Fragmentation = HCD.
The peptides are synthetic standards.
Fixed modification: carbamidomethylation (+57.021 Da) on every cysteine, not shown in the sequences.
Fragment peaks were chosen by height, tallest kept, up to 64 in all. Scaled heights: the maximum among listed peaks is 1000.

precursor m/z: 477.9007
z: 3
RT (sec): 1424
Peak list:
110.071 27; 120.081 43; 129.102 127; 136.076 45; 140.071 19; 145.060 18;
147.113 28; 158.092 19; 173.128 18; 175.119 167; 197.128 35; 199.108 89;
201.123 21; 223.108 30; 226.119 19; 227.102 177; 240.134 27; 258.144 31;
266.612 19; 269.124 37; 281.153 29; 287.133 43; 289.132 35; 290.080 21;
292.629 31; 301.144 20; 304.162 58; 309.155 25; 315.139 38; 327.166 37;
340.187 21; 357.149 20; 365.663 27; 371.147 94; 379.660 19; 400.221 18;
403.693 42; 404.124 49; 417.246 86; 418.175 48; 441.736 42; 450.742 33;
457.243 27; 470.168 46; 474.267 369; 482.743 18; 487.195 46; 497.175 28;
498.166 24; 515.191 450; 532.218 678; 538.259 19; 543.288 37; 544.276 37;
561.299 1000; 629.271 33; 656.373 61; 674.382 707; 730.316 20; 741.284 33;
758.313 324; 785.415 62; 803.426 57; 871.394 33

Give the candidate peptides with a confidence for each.
KCENPELSGLER - 0.99

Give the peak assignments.
y1 175.12, y2 304.16, y3 417.25, y4 474.27, y5 561.30, y5^2 281.15, y6 674.38, y7 803.43, y8^2 450.74, b2 289.13, b3 418.18, b4 532.22, b4^2 266.61, b5 629.27, b5^2 315.14, b6 758.31, b6^2 379.66, b7 871.39, y1-17 158.09, y2-17 287.13, y3-17 400.22, y4-17 457.24, y5-18 543.29, y5-17 544.28, y6-18 656.37, y7-18 785.42, y8-18^2 441.74, b4-17 515.19, b6-17 741.28, b6-17^2 371.15, a6 730.32, internal-SG 145.06, internal-LS-28 173.13, internal-PE-28 199.11, internal-LS 201.12, internal-PE 227.10, internal-LSG-18 240.13, internal-LSG 258.14, internal-CE 290.08, internal-PEL 340.19, internal-CEN 404.12